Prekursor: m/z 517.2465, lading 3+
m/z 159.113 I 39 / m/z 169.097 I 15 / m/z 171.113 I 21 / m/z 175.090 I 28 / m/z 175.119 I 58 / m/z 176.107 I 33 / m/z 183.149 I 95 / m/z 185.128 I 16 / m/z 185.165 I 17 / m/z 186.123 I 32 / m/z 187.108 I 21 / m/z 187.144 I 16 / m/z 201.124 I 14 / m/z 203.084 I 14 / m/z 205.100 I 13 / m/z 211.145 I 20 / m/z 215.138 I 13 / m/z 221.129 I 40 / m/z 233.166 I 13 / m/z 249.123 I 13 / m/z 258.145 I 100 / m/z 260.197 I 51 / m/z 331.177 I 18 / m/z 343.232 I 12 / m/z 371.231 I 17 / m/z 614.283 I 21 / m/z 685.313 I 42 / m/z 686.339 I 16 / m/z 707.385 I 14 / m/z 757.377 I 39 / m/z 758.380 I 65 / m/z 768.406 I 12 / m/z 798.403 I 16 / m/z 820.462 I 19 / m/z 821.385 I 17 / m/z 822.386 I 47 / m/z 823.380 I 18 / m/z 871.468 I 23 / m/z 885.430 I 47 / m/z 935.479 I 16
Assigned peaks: 175.12: y1 +R | 614.28: y5 | 685.31: y6 +A | 798.40: y7 +L | 885.43: y8 +S | 249.12: b2 +FT | 221.13: a2 | 371.23: int. VSLA
Peptide: FTMADVSLAC[+57.0215]AAHR (prob. 0.90)
Modified residues: carbamidomethylation on C10; Chemical formula: C65H104N20O20S2; Precursor mass error: -0.0 ppm; Backbone bonds with an ion: 6 of 13; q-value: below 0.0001; Taxon: Cupriavidus metallidurans; Observed mass: 1548.718 Da; Order not shown by the fragments: F1-T2, M3-V6, C10-H13

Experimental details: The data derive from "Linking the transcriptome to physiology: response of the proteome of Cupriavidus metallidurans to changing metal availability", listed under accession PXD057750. Biological source: Cupriavidus metallidurans CH34. Recorded for this sample: medium: Tris-buffered mineral salt medium with sodium gluconate. Digested with trypsin. Note that the data were acquired on Orbitrap Exploris 480 with HCD fragmentation.